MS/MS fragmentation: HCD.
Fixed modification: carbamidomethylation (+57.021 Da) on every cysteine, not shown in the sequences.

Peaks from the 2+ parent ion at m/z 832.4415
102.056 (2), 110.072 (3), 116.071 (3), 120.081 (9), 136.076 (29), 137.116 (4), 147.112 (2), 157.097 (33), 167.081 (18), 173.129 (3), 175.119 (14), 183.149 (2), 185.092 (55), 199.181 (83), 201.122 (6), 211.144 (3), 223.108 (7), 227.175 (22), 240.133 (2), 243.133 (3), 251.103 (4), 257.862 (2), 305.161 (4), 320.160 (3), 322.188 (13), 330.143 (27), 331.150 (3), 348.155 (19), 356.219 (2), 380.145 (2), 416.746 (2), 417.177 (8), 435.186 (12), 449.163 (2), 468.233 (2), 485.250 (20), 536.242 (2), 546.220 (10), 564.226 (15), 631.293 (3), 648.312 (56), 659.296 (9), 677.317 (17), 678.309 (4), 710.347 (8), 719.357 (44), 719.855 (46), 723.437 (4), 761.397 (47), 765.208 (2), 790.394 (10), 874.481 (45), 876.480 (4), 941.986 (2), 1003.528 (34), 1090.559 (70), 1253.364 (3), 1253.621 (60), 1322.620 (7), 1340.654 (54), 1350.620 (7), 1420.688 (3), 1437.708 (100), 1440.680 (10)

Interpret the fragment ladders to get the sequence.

Precursor at m/z 832.4415 and 2+, hence neutral mass 1662.868 Da.

y ladder from the C-terminus, baseline water + proton = 19.018:
y1 175.119: +156.101 = R
y2 322.188: +147.069 = F
y3 485.250: +163.062 = Y
y4 648.312: +163.062 = Y
y5 761.397: +113.085 = L/I
y6 874.481: +113.084 = L/I
y7 1003.528: +129.047 = E
y8 1090.559: +87.031 = S
y9 1253.621: +163.062 = Y
y10 1340.654: +87.033 = S
y11 1437.708: +97.054 = P
Last y -> MH+ (whole peptide): 226.17 = a gap consistent with L/I + L/I

From the N-terminus, the b series, with one proton (1.007) as its origin:
b2 227.175: +226.168 = a gap consistent with L/I + L/I
b? 790.394: +563.219 = a gap, left open

Reading, N- to C-terminus: (226.168 Da)PSYSELLYYFR (unresolved stretches are given as masses). I and L are not distinguished.

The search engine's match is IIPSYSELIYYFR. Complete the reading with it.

The gap of 226.168 is II, calculated 226.168.
Its calculated mass is 1662.866 Da, and the precursor gives 1662.868.

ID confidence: very high, 99%
What each peak is: 102.056 -> imm. E | 120.081 -> imm. F | 136.076 -> imm. Y | 157.097 -> PS-28 internal | 167.081 -> PS-18 internal | 175.119 -> y1 | 183.149 -> IP-28 internal | 185.092 -> PS internal | 199.181 -> a2 | 211.144 -> IP internal | 223.108 -> SY-28 internal | 227.175 -> b2 | 243.133 -> EL internal | 251.103 -> SY internal | 305.161 -> y2-17 | 322.188 -> y2 | 330.143 -> PSY-18 internal | 348.155 -> PSY internal | 356.219 -> ELI internal | 380.145 -> YSE internal | 435.186 -> PSYS internal | 485.250 -> y3 | 564.226 -> PSYSE internal | 631.293 -> y4-17 | 648.312 -> y4 | 677.317 -> PSYSEL internal | 710.347 -> y11-18(2+) | 719.357 -> y11(2+) | 719.855 -> y11(2+)+i | 761.397 -> y5 | 790.394 -> b7 | 874.481 -> y6 | 1003.528 -> y7 | 1090.559 -> y8 | 1253.621 -> y9 | 1340.654 -> y10 | 1420.688 -> y11-17 | 1437.708 -> y11